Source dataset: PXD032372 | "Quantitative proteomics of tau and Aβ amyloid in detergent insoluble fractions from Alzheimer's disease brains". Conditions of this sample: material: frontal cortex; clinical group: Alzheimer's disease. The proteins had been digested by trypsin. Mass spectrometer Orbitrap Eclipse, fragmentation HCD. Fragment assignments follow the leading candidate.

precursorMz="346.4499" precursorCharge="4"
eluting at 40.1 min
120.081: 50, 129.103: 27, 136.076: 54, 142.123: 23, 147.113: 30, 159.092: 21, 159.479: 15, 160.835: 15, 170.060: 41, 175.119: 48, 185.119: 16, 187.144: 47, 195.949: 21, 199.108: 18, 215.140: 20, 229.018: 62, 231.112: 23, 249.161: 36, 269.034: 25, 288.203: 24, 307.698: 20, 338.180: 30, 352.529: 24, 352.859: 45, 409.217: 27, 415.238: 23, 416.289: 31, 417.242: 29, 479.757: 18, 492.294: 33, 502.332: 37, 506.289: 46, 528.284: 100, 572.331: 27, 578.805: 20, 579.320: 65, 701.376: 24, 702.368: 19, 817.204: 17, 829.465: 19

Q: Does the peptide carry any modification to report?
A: No modifications to list.

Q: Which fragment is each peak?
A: y1 175.119; y2 288.203; y4 572.331; y5 701.376; y6 829.465; y6 2+ 415.238; y7 2+ 479.757; y8 2+ 528.284; y8 3+ 352.529; y9 2+ 578.805; F immonium 120.081

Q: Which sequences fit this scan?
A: ILTPEKEHFIR
Reliability: firm

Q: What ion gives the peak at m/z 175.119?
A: The peak at m/z 175.119 belongs to y1, i.e. the last residue (R), charge 1+.

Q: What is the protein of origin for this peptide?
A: Myosin phosphatase Rho-interacting protein (MPRIP, Q6WCQ1), residues 121 to 131.

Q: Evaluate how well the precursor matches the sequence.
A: That is an error of -0.9 ppm, since the calculated m/z is 346.4502.

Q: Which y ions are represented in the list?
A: y1, y2, y4, y5, y6, y7, y8 and y9.